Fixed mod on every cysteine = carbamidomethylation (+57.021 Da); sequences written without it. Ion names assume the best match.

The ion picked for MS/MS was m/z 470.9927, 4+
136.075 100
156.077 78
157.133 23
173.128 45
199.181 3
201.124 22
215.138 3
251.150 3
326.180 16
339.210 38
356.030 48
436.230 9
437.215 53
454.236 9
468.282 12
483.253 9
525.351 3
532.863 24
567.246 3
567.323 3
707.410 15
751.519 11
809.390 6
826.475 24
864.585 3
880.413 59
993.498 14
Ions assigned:
y(1) +H: 156.077
y(3) +GL: 326.180
y(4) +Q: 454.236
y(5) +I: 567.323
b(2) +LS: 201.124
b(5) +NHD: 567.246
b(7) +IE: 809.390
b(8) +A: 880.413
b(9) +L: 993.498
y(2)-H2O: 251.150
y(4)-H2O: 436.230
y(4)-NH3: 437.215
a(2): 173.128
Y immonium: 136.075
Possible identities:
* LSNHDIEALASYIQGLH [secure]
PTMs: none
Error: -0.6 ppm
Explained intensity: 66%
Backbone bonds with an ion: 9 of 16
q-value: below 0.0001
Protein: Cytochrome c4 (cc, Q88RK3)
Protein positions: 189-205

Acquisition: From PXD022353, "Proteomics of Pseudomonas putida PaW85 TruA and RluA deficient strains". This one is from Pseudomonas putida KT2440. Recorded for this sample: strain: PaW85 (KT2440 isogenic); material: whole cells; genotype: truA deletion; medium: M9 glucose + casamino acids; time: mid-log phase. Enzymatic digestion was performed using trypsin. Acquired on LTQ Orbitrap XL.